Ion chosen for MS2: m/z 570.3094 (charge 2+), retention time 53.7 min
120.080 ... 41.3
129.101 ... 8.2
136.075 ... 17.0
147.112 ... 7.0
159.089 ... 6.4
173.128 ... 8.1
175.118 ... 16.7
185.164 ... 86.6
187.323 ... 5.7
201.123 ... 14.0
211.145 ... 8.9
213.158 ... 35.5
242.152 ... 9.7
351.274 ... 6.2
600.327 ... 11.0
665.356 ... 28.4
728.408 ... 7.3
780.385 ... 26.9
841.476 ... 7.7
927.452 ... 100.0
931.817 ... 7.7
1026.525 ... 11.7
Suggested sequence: LVFDTFLER
Reliability: high
Theoretical neutral mass: 1138.6023 Da | Explained intensity: 74% | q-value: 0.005 | Observed mass: 1138.604 Da | Stretches of unproven order: T5-E8
Marked peaks: 120.080 imm(F), 175.118 y1, 185.164 a2, 213.158 b2, 665.356 y5, 780.385 y6, 927.452 y7, 1026.525 y8

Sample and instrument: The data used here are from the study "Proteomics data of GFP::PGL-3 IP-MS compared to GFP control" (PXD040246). Species: Caenorhabditis elegans. Conditions of this sample: material: embryos; treatment: heat stress (26 °C); extract: GFP-Trap immunoprecipitation. Cleavage enzyme: trypsin. Fragmentation was carried out by HCD, with Orbitrap Exploris 480 as the instrument.